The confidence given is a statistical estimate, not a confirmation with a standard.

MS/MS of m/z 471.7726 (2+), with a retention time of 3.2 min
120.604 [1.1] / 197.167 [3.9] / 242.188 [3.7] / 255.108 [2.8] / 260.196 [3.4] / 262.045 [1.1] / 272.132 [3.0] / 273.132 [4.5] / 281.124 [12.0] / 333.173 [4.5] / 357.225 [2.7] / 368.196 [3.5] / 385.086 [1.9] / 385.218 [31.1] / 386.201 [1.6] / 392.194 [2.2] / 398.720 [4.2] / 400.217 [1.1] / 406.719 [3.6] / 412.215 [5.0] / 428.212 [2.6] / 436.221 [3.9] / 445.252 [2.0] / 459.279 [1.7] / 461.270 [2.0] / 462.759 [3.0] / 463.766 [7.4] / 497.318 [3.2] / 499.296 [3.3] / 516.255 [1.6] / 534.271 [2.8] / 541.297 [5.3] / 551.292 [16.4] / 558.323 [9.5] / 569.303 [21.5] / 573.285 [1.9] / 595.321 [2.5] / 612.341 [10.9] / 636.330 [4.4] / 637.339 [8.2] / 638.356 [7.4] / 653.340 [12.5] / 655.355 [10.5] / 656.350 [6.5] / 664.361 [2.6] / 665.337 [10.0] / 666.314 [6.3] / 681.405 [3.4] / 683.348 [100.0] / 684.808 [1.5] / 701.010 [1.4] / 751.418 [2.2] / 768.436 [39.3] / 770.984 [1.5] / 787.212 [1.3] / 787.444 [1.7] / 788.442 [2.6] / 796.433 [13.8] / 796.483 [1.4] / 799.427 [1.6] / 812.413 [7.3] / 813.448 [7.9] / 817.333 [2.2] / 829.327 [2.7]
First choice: RDIPSNIK 0.99
Monoisotopic mass: 941.5294 Da; Explained intensity: 65%; Bond coverage: 6 of 7; Taxon: Chaetomium globosum; Specificity: one end was not made by the enzyme
Peak assignments: 242.19: y2-H2O | 255.11: b2-NH3 | 260.20: y2 | 272.13: b2 | 333.17: b6-H2O²⁺ | 357.23: a3 | 368.20: b3-NH3 | 385.22: b3 | 398.72: b7²⁺ | 412.22: IPSN internal | 461.27: y4 | 541.30: y5-NH3 | 551.29: b5-H2O | 558.32: y5 | 569.30: b5 | 655.36: a6 | 665.34: b6-H2O | 666.31: b6-NH3 | 683.35: b6 | 768.44: a7 | 796.43: b7

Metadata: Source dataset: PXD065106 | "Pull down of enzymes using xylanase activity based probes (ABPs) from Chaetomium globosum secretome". The sample derives from Chaetomium globosum. Conditions of this sample: material: secretome; medium: Mandels medium with 10 g/L arabinoxylan; extract: streptavidin bead pull-down, tryptic digest. Protein cleavage by trypsin. The mass spectrometer was timsTOF HT.